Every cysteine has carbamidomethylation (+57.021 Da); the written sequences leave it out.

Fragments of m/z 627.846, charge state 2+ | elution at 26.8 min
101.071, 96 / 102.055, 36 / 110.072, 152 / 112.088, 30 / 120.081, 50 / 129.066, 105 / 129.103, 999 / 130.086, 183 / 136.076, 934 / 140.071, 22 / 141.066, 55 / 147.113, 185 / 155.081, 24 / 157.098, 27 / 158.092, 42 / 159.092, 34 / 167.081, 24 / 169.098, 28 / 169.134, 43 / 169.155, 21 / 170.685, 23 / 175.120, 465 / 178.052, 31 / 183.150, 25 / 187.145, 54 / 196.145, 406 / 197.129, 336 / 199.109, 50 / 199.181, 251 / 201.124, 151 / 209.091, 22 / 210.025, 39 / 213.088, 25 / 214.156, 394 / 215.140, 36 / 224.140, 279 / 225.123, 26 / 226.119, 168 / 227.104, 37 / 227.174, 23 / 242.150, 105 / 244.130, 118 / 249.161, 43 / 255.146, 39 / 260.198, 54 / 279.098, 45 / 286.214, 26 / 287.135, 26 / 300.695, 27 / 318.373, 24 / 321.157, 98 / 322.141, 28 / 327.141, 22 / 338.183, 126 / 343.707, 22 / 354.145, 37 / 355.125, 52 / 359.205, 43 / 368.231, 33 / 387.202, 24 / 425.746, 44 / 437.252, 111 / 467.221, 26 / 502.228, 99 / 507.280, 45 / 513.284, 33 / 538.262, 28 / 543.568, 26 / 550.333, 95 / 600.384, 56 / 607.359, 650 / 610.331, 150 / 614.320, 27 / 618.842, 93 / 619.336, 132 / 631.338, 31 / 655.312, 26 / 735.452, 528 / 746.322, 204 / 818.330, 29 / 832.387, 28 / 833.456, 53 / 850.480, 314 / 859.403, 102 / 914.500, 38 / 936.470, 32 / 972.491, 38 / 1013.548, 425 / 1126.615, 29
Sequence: QLYDKGLVYR
How sure: 0.99
Formula: C58H91N15O16 | Calculated monoisotopic mass: 1253.6768 Da | Taxon: Homo sapiens | Measured neutral mass: 1253.677 Da | Order not fixed by the main ion series: none
Ion assignments: [(101.071, "a1"), (112.088, "imm(R-NH3)"), (136.076, "imm(Y)"), (158.092, "y1-NH3"), (175.120, "y1"), (214.156, "a2"), (224.140, "b2-H2O"), (225.123, "b2-NH3"), (242.150, "b2"), (244.130, "DK internal"), (279.098, "YD internal"), (321.157, "y2-NH3"), (338.183, "y2"), (368.231, "y6++"), (387.202, "b3-H2O"), (425.746, "y7++"), (437.252, "y3"), (502.228, "b4-H2O"), (507.280, "y8++"), (550.333, "y4"), (607.359, "y5"), (618.842, "parent-H2O++"), (619.336, "parent-NH3++"), (735.452, "y6"), (833.456, "y7-NH3"), (850.480, "y7"), (1013.548, "y8"), (1126.615, "y9")]

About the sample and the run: The biological source of the sample is Homo sapiens. Recorded for this sample: material: ejaculated spermatozoa. Digestion enzyme: trypsin. The peptide ions were fragmented by HCD.